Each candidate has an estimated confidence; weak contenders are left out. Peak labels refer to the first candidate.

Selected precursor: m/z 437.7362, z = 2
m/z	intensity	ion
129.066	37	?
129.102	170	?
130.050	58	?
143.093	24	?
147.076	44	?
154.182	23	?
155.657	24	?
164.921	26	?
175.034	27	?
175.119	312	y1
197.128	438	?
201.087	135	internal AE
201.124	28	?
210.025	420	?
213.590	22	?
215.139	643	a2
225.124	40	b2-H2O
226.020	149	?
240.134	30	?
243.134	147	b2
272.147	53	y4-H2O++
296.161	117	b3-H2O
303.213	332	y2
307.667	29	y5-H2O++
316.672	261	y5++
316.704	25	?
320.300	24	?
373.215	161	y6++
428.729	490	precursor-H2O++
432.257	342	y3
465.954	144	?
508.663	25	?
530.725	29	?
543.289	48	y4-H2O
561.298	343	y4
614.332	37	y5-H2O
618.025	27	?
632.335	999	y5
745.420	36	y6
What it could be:
#1 ELAEEKR (confidence 0.99)
Calculated mass: 873.4556 Da; Precursor mass error: +2.6 ppm; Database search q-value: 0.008; From protein: Ferritin light chain (FTL, P02792); Taxon: Homo sapiens

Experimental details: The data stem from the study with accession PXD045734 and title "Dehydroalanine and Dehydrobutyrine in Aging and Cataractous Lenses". The biological source of the sample is Homo sapiens. Recorded for this sample: material: lens fiber cells; extract: urea-insoluble fraction; lens region: cortex. The protease here was trypsin. These are HCD spectra acquired on Q Exactive.